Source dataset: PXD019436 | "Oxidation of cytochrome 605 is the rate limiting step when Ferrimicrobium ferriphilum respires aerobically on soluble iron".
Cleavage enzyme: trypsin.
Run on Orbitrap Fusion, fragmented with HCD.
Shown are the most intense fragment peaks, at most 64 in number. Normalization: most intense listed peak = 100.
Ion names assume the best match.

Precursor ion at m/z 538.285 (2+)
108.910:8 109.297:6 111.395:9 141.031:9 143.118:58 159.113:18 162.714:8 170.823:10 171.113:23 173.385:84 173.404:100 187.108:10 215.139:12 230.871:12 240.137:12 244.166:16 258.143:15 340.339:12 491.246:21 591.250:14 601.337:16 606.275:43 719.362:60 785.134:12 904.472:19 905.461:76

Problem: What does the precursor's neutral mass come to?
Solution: 1074.555 Da, which is the difference m/z − 1.00728 multiplied by 2.

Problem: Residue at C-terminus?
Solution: It is lysine (K).

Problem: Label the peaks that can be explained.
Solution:
491.25 y5
606.28 y6 +N[Deamidated]
719.36 y7 +I
905.46 y9 +SV
171.11 b2 +AV
258.14 b3 +S
240.14 b3-18
143.12 a2
159.11 internal VS-28
187.11 internal VS

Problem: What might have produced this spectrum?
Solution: AVSVIN[Deamidated]GATDK [secure]